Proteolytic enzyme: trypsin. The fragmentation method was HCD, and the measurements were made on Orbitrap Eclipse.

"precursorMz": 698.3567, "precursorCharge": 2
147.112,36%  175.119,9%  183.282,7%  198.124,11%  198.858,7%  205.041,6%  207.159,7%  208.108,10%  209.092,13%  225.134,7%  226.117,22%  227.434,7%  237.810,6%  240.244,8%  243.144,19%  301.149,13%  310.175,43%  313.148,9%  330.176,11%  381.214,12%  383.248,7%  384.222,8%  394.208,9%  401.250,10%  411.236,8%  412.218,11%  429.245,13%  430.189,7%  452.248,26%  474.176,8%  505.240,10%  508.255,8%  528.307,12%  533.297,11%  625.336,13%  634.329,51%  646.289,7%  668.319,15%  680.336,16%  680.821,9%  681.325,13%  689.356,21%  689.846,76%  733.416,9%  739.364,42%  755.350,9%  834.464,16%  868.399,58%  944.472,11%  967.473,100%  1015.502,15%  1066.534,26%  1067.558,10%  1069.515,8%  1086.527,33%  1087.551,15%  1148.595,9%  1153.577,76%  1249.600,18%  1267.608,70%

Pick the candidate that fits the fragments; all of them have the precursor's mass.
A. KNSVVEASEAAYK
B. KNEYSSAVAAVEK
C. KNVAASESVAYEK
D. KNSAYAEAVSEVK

KNSVVEASEAAYK, labeled A. Totals of matched b and y ions: 20 for A, 5 for B, 6 for C and 7 for D.

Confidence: 99%
Assigned peaks: 967.473 = y9; 689.846 = p-NH3^2+; 1153.577 = y11; 1267.608 = y12; 868.399 = y8; 310.175 = y2; 739.364 = y7; 147.112 = y1; 1086.527 = b11; 1066.534 = y10; 452.248 = y4; 226.117 = b2-NH3; 689.356 = p-H2O^2+; 243.144 = b2; 1249.600 = b12; 1015.502 = b10; 668.319 = y6; 301.149 = internal NSV; 429.245 = b4; 528.307 = b5; 381.214 = y3; 412.218 = b4-NH3; 944.472 = b9; 330.176 = b3; 401.250 = a4; 313.148 = b3-NH3; 508.255 = b10^2+; 411.236 = b4-H2O; 1069.515 = b11-NH3; 225.134 = b2-H2O